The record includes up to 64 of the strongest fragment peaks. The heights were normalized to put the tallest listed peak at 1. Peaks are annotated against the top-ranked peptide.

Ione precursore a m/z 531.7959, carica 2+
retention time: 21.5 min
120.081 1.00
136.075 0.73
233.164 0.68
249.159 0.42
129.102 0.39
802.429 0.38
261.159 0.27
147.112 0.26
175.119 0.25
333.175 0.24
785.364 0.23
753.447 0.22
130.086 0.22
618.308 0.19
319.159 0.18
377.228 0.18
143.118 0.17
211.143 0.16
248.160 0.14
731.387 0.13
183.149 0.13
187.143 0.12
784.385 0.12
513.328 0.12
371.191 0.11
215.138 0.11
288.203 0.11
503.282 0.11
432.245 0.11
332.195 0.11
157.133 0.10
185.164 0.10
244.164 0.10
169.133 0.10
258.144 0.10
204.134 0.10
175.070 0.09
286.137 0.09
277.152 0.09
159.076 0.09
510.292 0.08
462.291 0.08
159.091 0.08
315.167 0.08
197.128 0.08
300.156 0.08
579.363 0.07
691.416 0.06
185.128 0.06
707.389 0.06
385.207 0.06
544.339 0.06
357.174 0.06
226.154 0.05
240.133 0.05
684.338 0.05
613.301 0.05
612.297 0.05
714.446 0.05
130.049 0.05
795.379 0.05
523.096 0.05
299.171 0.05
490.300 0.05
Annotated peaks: y1 at 147.112, y2 at 333.175, y3 at 432.245, y4 at 503.282, y5 at 618.308, y6 at 731.387, y7 at 802.429, b2 at 261.159, b3 at 332.195, y1-H2O at 129.102, y1-NH3 at 130.086, y2-H2O at 315.167, a2 at 233.164, internal-DAV at 286.137, internal-AID at 300.156, internal-AVE[Carbamidomethyl] at 357.174, internal-AIDA at 371.191, imm F at 120.081
Match: FLAIDAVE[Carbamidomethyl]K [75%]; alternatively another sequence or form [25%]
Observed mass: 1061.577 Da

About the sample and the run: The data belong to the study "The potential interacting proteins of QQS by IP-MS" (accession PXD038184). The sample was obtained from Arabidopsis thaliana. Cleavage enzyme: trypsin. Acquisition details: instrument LTQ, fragmentation HCD.